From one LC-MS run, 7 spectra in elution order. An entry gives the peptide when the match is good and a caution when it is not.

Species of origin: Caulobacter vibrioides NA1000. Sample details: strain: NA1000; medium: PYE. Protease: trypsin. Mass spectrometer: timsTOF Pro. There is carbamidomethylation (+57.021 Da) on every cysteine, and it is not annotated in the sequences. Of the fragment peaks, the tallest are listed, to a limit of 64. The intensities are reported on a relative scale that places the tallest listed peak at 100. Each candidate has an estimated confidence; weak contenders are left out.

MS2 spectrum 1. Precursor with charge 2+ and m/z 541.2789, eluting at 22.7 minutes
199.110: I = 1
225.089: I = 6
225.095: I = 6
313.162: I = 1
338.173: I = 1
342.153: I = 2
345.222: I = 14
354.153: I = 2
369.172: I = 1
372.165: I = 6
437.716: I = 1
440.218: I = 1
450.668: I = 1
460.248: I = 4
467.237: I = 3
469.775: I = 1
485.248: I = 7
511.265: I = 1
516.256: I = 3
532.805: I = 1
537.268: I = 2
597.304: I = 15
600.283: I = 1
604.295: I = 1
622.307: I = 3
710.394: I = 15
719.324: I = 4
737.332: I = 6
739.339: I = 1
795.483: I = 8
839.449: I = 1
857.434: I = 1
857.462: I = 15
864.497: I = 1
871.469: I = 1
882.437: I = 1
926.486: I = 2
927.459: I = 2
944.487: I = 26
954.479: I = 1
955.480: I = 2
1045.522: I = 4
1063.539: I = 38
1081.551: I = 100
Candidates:
- HSFLHDIGR - 99%
Modifications: none | Precursor mass error: -3.0 ppm | Matched intensity: 74% | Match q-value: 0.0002 | Observed mass: 1080.543 Da | Order taken from the database: I7-R9
Peak labels: {"345.222": "y3+", "460.248": "y4+", "597.304": "y5+", "710.394": "y6+", "857.462": "y7+", "944.487": "y8+", "225.095": "b2+", "372.165": "b3+", "485.248": "b4+", "622.307": "b5+", "737.332": "b6+", "369.172": "b6++", "839.449": "y7-H2O+", "926.486": "y8-H2O+", "927.459": "y8-NH3+", "354.153": "b3-H2O+", "467.237": "b4-H2O+", "604.295": "b5-H2O+", "719.324": "b6-H2O+", "1081.551": "prec+"}

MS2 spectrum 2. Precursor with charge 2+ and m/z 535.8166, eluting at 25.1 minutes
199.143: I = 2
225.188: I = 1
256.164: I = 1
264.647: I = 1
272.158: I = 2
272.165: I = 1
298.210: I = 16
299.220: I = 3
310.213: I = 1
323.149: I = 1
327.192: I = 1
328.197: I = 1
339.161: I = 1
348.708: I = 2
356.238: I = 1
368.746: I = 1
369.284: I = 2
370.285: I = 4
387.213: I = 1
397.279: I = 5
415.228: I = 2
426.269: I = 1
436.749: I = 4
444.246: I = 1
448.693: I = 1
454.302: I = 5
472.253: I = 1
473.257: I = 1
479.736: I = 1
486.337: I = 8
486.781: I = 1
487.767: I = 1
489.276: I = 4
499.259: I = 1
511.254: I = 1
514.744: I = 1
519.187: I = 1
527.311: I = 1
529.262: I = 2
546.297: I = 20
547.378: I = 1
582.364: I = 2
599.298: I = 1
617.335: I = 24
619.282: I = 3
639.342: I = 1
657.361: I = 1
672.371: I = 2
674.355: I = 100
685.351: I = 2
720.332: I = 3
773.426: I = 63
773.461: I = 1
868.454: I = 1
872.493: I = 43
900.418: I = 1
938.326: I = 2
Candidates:
- VVVVGAGGSGLR - 99%
Modifications: none | Precursor mass error: -5.4 ppm | Matched intensity: 82% | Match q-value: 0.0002 | Observed mass: 1069.619 Da | Order taken from the database: G8-R12
Peak labels: {"489.276": "y5+", "546.297": "y6+", "617.335": "y7+", "674.355": "y8+", "773.426": "y9+", "387.213": "y9++", "872.493": "y10+", "436.749": "y10++", "199.143": "b2+", "298.210": "b3+", "397.279": "b4+", "454.302": "b5+", "582.364": "b7+", "328.197": "y3-NH3+", "415.228": "y4-NH3+", "472.253": "y5-NH3+", "264.647": "y6-H2O++", "369.284": "a4+", "256.164": "VVG internal"}

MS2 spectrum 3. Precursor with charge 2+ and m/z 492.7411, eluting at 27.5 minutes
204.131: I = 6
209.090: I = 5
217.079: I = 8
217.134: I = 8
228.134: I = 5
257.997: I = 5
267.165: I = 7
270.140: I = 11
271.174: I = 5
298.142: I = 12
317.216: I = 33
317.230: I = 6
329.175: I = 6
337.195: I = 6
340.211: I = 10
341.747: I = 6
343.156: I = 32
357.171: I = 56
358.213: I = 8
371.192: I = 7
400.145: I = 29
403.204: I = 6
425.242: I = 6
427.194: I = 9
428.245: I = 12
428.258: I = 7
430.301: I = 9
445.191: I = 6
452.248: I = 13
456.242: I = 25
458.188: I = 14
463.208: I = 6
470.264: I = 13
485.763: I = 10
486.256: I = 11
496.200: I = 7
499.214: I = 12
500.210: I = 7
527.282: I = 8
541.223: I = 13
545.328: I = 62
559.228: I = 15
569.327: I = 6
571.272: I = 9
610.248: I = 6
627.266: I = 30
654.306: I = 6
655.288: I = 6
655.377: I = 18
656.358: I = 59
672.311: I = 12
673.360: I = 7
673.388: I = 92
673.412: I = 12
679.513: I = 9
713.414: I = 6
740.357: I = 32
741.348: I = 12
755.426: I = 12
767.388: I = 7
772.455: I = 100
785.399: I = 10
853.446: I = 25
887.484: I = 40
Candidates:
- MLLQVHDE - 99%
Modifications: none | Precursor mass error: -7.1 ppm | Matched intensity: 15% | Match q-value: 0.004 | Observed mass: 983.468 Da | Order taken from the database: H6-E8
Peak labels: {"400.145": "y3+", "499.214": "y4+", "627.266": "y5+", "740.357": "y6+", "853.446": "y7+", "358.213": "b3+", "610.248": "y5-NH3+", "340.211": "b3-H2O+", "217.134": "a2+"}

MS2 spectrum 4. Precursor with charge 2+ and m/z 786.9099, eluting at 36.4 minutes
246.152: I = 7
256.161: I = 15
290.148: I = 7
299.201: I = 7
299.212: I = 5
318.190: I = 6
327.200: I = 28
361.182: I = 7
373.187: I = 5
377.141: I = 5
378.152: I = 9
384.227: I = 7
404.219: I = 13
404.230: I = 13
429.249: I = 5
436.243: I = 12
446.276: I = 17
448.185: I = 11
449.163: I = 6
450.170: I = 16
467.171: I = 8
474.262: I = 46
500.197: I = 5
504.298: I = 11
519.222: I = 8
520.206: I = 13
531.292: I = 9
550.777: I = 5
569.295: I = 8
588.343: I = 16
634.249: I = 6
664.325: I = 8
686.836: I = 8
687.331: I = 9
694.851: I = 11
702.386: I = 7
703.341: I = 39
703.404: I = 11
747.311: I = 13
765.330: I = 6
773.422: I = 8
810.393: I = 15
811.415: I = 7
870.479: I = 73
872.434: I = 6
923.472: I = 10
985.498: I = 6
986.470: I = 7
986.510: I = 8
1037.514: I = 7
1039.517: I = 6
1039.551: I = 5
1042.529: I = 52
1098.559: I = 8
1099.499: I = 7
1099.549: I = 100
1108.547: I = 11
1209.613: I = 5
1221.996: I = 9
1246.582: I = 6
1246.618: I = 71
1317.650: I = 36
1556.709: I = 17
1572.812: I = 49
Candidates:
- ALAAFGGDPANIASAAR - 99%
Modifications: none | Precursor mass error: -0.2 ppm | Matched intensity: 63% | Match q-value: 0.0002 | Observed mass: 1571.805 Da | Order taken from the database: A1-L2, S14-A15, A16-R17
Peak labels: {"246.152": "y2+", "404.230": "y4+", "588.343": "y6+", "702.386": "y7+", "773.422": "y8+", "870.479": "y9+", "985.498": "y10+", "1042.529": "y11+", "1099.549": "y12+", "1246.618": "y13+", "1317.650": "y14+", "694.851": "y15++", "256.161": "b3+", "327.200": "b4+", "474.262": "b5+", "531.292": "b6+", "703.341": "b8+", "1098.559": "b12+", "446.276": "a5+", "1572.812": "prec+", "290.148": "AAF internal"}

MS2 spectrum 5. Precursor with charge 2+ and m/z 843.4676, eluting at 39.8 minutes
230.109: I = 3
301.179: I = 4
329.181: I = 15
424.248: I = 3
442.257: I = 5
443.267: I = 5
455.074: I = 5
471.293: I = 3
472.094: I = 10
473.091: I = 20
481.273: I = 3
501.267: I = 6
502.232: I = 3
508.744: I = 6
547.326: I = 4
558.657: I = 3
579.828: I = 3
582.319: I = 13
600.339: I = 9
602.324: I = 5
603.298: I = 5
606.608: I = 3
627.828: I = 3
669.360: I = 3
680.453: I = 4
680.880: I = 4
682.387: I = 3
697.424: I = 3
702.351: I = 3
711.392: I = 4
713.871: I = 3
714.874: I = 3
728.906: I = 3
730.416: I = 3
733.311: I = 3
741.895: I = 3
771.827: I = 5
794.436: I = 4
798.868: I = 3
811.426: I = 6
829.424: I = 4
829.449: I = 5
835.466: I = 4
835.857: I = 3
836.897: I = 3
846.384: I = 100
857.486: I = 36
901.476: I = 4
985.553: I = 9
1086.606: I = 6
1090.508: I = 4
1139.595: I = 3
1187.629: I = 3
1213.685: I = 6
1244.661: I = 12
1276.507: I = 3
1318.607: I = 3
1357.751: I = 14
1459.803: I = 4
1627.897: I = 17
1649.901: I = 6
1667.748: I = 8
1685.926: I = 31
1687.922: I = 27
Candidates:
- TGAVLGTTQPGGVMGVIK - 90%
Modifications: none | Precursor mass error: +1.5 ppm | Matched intensity: 36% | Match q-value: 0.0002 | Observed mass: 1684.921 Da | Order taken from the database: T1-A3, P10-V13, M14-K18
Peak labels: {"547.326": "y5+", "857.486": "y9+", "985.553": "y10+", "1086.606": "y11+", "1187.629": "y12+", "1244.661": "y13+", "1357.751": "y14+", "728.906": "y15++", "230.109": "b3+", "329.181": "b4+", "442.257": "b5+", "600.339": "b7+", "829.449": "b9+", "1139.595": "b13+", "424.248": "b5-H2O+", "481.273": "b6-H2O+", "582.319": "b7-H2O+", "811.426": "b9-H2O+", "1685.926": "prec+"}

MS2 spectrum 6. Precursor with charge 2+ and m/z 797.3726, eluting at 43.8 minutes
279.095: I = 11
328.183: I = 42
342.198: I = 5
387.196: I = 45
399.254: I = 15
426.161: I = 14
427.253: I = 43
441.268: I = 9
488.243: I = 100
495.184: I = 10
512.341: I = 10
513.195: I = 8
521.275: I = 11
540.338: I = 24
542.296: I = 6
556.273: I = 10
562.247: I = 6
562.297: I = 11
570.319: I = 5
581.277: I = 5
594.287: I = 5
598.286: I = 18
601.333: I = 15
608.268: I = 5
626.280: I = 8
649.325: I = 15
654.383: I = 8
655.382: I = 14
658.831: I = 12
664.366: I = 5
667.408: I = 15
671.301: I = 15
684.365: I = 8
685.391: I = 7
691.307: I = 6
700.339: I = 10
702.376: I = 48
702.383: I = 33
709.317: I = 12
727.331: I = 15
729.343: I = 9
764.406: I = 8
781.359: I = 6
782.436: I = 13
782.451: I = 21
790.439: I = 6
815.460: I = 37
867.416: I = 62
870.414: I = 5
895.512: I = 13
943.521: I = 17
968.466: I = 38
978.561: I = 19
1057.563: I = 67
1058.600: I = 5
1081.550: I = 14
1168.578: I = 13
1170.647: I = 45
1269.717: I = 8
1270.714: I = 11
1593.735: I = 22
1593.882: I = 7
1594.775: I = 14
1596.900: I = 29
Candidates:
- YDFSLTPVDHLSAE - 99%
Modifications: none | Precursor mass error: -3.3 ppm | Matched intensity: 26% | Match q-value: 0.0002 | Observed mass: 1592.731 Da | Order taken from the database: Y1-D2, P7-V8, H10-E14
Peak labels: {"556.273": "y5+", "671.301": "y6+", "867.416": "y8+", "968.466": "y9+", "1081.550": "y10+", "1168.578": "y11+", "279.095": "b2+", "426.161": "b3+", "513.195": "b4+", "626.280": "b5+", "727.331": "b6+", "649.325": "y12-H2O++", "495.184": "b4-H2O+", "608.268": "b5-H2O+", "709.317": "b6-H2O+", "598.286": "a5+", "1593.735": "prec+", "562.297": "PVDHL internal"}

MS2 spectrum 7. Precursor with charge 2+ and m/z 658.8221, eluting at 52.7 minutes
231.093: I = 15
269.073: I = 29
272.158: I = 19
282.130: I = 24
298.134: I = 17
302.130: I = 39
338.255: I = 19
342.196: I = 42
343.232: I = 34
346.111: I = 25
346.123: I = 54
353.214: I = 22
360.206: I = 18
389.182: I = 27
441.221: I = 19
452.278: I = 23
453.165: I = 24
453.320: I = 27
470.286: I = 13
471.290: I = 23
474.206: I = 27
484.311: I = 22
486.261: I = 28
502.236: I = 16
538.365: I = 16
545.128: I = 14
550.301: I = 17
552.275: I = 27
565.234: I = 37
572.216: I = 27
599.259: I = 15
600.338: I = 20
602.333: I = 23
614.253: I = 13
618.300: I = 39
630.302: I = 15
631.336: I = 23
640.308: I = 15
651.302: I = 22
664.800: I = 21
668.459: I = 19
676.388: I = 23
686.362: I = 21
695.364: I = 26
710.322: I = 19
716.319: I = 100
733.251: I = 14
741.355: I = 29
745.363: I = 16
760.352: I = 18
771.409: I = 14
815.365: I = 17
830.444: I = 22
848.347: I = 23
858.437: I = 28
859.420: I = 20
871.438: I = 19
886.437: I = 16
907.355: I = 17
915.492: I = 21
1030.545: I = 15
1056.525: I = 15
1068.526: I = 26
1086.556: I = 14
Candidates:
- SLAVVCDLIDPD - 70%
Observed mass: 1315.630 Da
Peak labels: {"346.123": "y3+", "272.158": "b3+", "745.363": "b7+", "858.437": "b8+", "1086.556": "b10+", "353.214": "b4-H2O+", "452.278": "b5-H2O+", "1068.526": "b10-H2O+", "830.444": "a8+"}